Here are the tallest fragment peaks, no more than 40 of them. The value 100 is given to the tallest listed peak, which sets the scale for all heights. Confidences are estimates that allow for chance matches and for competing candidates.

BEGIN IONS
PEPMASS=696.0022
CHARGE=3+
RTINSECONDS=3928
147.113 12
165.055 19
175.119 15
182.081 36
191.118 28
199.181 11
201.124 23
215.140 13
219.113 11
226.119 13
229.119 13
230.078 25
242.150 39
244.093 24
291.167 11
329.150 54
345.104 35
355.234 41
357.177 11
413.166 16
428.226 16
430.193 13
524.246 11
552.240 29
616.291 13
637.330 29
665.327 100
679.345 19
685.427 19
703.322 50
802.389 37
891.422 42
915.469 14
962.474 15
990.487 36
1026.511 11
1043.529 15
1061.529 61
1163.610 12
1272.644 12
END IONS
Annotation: 147.113 is y1 +K; 291.167 is y3 +SG; 428.226 is y4 +H; 616.291 is y6 +GM; 703.322 is y7 +S; 802.389 is y8 +V; 915.469 is y9 +L; 1043.529 is y10 +Q; 1272.644 is y12 +TQ; 230.078 is b3 +GGD; 345.104 is b4 +D; 1026.511 is y10-NH3; 357.177 is internal IDQ
Peptide call: GGDDIDQLTQQLVSGMHSGK
Match probability: 99%
Next best: none
Modifications: none
Elemental formula: C85H140N26O33S
Explained intensity: 26%
Cleavages seen: 11 of 19
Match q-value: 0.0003

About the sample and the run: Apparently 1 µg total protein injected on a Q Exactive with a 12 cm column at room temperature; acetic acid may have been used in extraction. enzyme=trypsin. Ions fragmented via HCD.